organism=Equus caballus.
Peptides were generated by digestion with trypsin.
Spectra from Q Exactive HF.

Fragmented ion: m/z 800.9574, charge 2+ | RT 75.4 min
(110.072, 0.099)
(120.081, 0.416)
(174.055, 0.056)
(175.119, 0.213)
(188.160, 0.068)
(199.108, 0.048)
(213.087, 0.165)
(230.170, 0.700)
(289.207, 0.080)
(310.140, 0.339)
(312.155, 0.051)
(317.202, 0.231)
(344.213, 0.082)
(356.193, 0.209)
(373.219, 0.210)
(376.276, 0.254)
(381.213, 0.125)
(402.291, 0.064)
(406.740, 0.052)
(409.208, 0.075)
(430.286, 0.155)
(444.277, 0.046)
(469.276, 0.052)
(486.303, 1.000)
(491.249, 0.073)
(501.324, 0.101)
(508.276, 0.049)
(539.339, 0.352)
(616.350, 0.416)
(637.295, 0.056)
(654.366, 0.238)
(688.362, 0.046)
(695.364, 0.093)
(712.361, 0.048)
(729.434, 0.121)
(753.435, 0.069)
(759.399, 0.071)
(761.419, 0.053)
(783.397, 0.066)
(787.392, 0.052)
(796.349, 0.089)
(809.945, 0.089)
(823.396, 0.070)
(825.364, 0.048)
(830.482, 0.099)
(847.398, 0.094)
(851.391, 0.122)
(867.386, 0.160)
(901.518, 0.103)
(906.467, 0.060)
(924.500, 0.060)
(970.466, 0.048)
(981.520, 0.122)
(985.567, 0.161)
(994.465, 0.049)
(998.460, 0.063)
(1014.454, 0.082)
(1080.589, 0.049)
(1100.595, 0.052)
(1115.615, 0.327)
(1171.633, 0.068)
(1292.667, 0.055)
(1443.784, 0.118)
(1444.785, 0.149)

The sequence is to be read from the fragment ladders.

Charge 2+ and m/z 800.9574 put the neutral mass of the precursor at 1599.900 Da.

Series: y; read from: C-terminus; start: water plus a proton (19.018):
y1 175.119: +156.101 = R
y3 373.219: +198.100 = a gap that could be P + T
y4 486.303: +113.084 = L/I
y? 985.567: +499.264 = an unassigned stretch
y? 1100.595: +115.028 = D
y? 1171.633: +71.038 = A
Remaining mass between the last y ion and MH+: 429.27 = a gap that could be L/I + S, or T + V, after taking off the terminal +229.16

b ions read from the N-terminal end; the starting point is a proton (1.007):
b1 317.202: +316.195 = S with the terminal +229.16
b2 430.286: +113.084 = L/I
b3 501.324: +71.038 = A
b4 616.350: +115.026 = D
b5 729.434: +113.084 = L/I
b6 830.482: +101.048 = T
b7 901.518: +71.036 = A
b9 1115.615: +214.097 = a gap that could be D + V

These steps get as far as [+229.1629]-SLADLTA<214.097>L<198.100>R, leaving the gaps open. L stands for leucine or isoleucine, which have the same mass.

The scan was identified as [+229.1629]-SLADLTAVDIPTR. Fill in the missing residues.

The gap of 214.097 is VD, calculated 214.095.
The gap of 198.100 is PT, calculated 198.100.
Its calculated mass is 1599.903 Da, and the precursor gives 1599.900.

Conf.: secure, 99%
Matched peaks: y1 = 175.119, int PT = 199.108, whole tag = 230.170, a1 = 289.207, b1 = 317.202, y3-NH3 = 356.193, y3 = 373.219, a2 = 402.291, b2 = 430.286, y4-NH3 = 469.276, y4 = 486.303, b3 = 501.324, b4 = 616.350, b5 = 729.434, b6 = 830.482, b7 = 901.518, y9 = 985.567, y10 = 1100.595, b9 = 1115.615, y11 = 1171.633